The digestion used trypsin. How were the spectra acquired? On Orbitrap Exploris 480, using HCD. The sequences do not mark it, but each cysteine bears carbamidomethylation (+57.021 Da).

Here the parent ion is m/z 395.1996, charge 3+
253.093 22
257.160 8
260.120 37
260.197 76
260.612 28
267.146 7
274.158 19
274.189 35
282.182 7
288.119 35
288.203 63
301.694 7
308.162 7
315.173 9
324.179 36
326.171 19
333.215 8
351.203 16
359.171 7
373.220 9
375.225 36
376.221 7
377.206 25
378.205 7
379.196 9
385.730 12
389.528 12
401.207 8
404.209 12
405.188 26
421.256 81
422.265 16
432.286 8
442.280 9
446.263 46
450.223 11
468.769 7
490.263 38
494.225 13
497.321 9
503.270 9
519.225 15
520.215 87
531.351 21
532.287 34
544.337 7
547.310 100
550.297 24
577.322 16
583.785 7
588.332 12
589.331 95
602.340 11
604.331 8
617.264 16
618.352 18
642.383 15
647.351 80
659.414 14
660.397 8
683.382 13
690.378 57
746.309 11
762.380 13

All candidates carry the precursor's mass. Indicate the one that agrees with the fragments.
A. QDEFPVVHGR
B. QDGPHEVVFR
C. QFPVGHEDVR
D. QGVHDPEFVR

D fits best.

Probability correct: 0.99
Fragment matches:
* 257.160 = a3
* 260.120 = b5-H2O^2
* 260.612 = b5-NH3^2
* 267.146 = b3-H2O
* 274.189 = y2
* 315.173 = y5-H2O^2
* 324.179 = y5^2
* 389.528 = p-NH3^3
* 405.188 = b4-NH3
* 421.256 = y3
* 450.223 = y7^2
* 520.215 = b5-NH3
* 532.287 = y4-H2O
* 550.297 = y4
* 617.264 = b6-NH3
* 647.351 = y5
* 746.309 = b7-NH3
* 762.380 = y6